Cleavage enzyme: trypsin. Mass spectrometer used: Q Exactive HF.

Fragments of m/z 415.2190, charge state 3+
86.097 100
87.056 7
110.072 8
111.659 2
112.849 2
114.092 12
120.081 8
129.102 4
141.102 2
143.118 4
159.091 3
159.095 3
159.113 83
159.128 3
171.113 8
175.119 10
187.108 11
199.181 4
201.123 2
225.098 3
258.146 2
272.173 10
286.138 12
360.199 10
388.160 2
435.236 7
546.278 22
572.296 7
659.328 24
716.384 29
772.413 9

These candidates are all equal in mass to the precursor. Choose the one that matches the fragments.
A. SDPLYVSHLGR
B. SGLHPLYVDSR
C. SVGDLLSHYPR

SVGDLLSHYPR (C). A count of matched b and y ions gives 1 for A, 2 for B and 7 for C.

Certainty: secure, 99%
Assignments: y1 at 175.119 | y2 at 272.173 | y3 at 435.236 | y4 at 572.296 | y5 at 659.328 | y6 at 772.413 | b2 at 187.108 | a2 at 159.113 | LS internal at 201.123 | SH internal at 225.098 | SHY internal at 388.160 | imm L/I at 86.097 | imm H at 110.072